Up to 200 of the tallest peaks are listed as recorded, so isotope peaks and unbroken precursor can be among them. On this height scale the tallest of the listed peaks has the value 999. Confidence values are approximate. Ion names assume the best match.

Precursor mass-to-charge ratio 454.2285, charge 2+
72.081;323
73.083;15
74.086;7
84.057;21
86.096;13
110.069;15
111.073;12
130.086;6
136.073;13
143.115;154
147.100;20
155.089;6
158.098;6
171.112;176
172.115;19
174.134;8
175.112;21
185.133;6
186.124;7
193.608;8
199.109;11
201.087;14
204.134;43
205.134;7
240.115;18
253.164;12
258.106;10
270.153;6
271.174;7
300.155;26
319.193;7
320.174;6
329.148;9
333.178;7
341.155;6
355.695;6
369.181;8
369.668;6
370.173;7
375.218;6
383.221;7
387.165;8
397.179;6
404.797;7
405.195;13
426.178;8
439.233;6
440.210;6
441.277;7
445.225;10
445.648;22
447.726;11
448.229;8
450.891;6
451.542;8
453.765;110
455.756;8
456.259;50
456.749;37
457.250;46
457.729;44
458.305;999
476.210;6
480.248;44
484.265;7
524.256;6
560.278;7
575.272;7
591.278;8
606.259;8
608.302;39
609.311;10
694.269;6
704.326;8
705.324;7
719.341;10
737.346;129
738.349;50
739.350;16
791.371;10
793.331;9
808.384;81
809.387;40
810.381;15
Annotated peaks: 72.081 is V immonium, 73.083 is V immonium M+1, 130.086 is y1-NH3, 143.115 is a2, 171.112 is b2, 172.115 is b2 M+1, 186.124 is y2-H2O, 201.087 is int. AE, 204.134 is y2, 258.106 is int. EQ, 300.155 is b3, 333.178 is y3, 369.181 is y6 2+, 445.225 is precursor-H2O 2+, 476.210 is int. AEQF, 480.248 is y4, 591.278 is y5-NH3, 608.302 is y5, 609.311 is y5 M+1, 704.326 is b6, 705.324 is b6 M+1, 719.341 is y6-H2O, 737.346 is y6, 738.349 is y6 M+1, 739.350 is y6 M+2, 808.384 is y7, 809.387 is y7 M+1
Likeliest peptide: VAEQFEGK (confidence 99%)
Chemical formula: C40H62N10O14
Calculated mass: 906.4447 Da
Intensity explained: 42%
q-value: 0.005
Protein's organism: Pseudomonas putida
Measured neutral mass: 906.442 Da
Residues the ladder does not order: G7-K8

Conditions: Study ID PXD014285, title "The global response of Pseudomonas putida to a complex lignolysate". In terms of species, the sample is from Pseudomonas putida KT2440. Experimental condition: strain: KT2440; material: cell pellet; time: 10 hours. The protein sample was treated with trypsin for digestion. These spectra were measured on 6550 iFunnel Q-TOF LC/MS.